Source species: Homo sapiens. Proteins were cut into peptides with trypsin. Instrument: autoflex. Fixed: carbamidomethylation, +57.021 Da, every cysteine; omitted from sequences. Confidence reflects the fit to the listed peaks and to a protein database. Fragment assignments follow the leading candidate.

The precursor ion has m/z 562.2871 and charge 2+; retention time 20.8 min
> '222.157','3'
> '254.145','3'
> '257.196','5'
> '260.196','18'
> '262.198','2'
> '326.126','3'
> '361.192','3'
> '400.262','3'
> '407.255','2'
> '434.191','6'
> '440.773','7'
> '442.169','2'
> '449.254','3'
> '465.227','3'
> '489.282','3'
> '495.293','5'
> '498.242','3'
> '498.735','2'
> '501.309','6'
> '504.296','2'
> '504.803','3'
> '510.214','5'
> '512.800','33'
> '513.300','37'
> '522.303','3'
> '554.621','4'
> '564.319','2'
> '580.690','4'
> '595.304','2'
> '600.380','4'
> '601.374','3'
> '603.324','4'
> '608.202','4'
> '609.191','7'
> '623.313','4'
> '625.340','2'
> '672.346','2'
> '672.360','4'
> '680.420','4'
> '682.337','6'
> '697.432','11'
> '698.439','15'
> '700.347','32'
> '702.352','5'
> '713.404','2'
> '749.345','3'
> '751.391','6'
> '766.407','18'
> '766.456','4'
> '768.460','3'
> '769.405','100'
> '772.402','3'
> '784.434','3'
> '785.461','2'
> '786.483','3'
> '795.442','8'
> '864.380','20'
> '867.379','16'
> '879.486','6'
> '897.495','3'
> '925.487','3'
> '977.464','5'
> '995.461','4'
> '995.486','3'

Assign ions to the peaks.
260.196 = y_2+, 603.324 = y_5+, 867.379 = y_7+, 434.191 = y_7++, 995.486 = y_8+, 498.242 = y_8++, 257.196 = b_2+, 749.345 = b_6+, 864.380 = b_7+, 977.464 = b_8+, 672.360 = y_6-H3PO4+, 769.405 = y_7-H3PO4+, 897.495 = y_8-H3PO4+, 449.254 = y_8-H3PO4++, 766.407 = b_7-H3PO4+, 879.486 = b_8-H3PO4+, 513.300 = precursor-H3PO4++

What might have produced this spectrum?
  KKPS[+79.9663]LDDLK (0.99)

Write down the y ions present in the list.
y2, y5, y7 and y8.

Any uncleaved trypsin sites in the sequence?
Total missed: 1 (after K1).

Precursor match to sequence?
Referenced to the computed m/z of 562.2916, the error is -8.0 ppm.

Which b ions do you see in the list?
b2, b6, b7 and b8.